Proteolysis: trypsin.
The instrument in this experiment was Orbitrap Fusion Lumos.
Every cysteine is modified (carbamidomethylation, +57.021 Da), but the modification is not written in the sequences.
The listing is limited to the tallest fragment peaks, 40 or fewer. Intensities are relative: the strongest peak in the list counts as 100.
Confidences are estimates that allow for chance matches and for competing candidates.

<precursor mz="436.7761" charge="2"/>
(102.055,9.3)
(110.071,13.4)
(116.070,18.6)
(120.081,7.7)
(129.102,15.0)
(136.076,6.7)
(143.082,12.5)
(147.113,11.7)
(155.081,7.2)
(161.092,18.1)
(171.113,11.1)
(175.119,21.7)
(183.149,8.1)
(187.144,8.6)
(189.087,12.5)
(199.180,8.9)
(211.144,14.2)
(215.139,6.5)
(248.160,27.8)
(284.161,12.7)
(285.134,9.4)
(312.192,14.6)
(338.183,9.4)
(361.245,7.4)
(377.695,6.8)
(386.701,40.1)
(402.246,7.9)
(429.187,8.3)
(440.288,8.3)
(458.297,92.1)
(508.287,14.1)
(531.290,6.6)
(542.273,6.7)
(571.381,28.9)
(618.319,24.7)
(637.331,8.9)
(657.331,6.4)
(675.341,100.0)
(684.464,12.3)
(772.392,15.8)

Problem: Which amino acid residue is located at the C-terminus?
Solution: It is lysine (K).

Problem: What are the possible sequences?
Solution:
1) STIIPLTK | firm, 99%

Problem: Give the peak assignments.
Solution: 129.102 (y1-H2O) | 147.113 (y1) | 161.092 (a2) | 189.087 (b2) | 248.160 (y2) | 284.161 (b3-H2O) | 312.192 (internal-PLT) | 361.245 (y3) | 440.288 (y4-H2O) | 458.297 (y4) | 571.381 (y5) | 684.464 (y6)

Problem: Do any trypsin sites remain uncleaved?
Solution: Missed cleavages: none.